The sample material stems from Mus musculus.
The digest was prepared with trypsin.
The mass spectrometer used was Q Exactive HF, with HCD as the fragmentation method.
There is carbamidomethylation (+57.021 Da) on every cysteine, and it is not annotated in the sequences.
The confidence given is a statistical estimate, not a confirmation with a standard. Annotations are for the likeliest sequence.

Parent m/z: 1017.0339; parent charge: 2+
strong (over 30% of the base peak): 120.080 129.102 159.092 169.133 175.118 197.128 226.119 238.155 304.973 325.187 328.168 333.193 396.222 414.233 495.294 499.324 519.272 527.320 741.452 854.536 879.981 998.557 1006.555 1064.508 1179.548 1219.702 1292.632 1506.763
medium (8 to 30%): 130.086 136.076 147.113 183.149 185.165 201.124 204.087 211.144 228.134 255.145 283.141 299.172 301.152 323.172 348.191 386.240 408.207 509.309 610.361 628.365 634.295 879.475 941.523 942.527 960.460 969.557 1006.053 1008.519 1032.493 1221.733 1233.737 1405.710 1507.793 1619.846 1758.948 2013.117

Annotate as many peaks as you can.
129.102: y1-H2O+, 1179.548: y9+, 1064.508: y8+, 414.233: b4+, 396.222: b4-H2O+, 854.536: b8+, 519.272: y3+, 1292.632: y10+, 527.320: b5+, 1506.763: y12+, 159.092: imm W, 333.193: y2+, 499.324: a5+, 741.452: b7+, 301.152: b3+, 283.141: b3-H2O+, 147.113: y1+, 969.557: b9+, 1405.710: y11+, 509.309: b5-H2O+, 610.361: b6-H2O+, 628.365: b6+, 634.295: y4+, 386.240: a4+, 1008.519: prec-NH3++, 130.086: y1-NH3+, 1619.846: y13+, 960.460: y7-NH3+

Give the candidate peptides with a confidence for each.
KGDILTLLN[Deamidated]STNKDWWK 99%

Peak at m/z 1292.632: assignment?
m/z: 1292.632 | Ion: y10+ | Description: the last 10 residues (LNSTNKDWWK), charge 1+

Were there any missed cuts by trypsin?
Missed after K1 and K13; count 2.

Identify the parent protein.
Spectrin alpha chain, non-erythrocytic 1 (Sptan1, P16546), residues 990 to 1006.

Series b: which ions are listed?
b3, b4, b5, b6, b7, b8 and b9.